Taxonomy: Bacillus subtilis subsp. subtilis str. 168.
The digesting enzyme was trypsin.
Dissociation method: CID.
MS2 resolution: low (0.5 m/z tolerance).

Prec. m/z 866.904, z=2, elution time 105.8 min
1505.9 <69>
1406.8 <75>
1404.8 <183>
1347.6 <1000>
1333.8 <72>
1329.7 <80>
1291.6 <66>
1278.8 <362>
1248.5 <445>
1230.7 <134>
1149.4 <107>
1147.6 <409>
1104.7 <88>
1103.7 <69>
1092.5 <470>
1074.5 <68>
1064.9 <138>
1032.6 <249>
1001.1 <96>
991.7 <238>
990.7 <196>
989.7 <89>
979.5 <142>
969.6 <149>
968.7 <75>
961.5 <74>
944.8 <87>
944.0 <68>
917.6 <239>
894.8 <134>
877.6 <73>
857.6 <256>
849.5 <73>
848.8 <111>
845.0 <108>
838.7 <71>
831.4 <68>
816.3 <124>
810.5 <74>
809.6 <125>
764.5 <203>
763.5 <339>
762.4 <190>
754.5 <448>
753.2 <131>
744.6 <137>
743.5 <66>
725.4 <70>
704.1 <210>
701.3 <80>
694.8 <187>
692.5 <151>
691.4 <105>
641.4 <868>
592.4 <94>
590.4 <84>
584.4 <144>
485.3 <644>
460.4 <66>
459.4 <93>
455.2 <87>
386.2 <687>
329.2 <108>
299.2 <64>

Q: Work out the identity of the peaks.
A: {"y3": 329.2, "y4": 386.2, "y5": 485.3, "y6": 584.4, "y7": 641.4, "y8": 754.5, "y9": 917.6, "y9 2+": 459.4, "y10": 1032.6, "y11": 1147.6, "y12": 1278.8, "y13": 1406.8, "y13 2+": 704.1, "b3": 455.2, "b5": 701.3, "b6": 816.3, "b7": 979.5, "b8": 1092.5, "b9": 1149.4, "b10": 1248.5, "b11": 1347.6, "b12": 1404.8, "b7-H2O": 961.5, "b8-H2O": 1074.5, "a2": 299.2}

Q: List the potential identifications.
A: {"YYQMDDYLGVVGPGR": "99%"}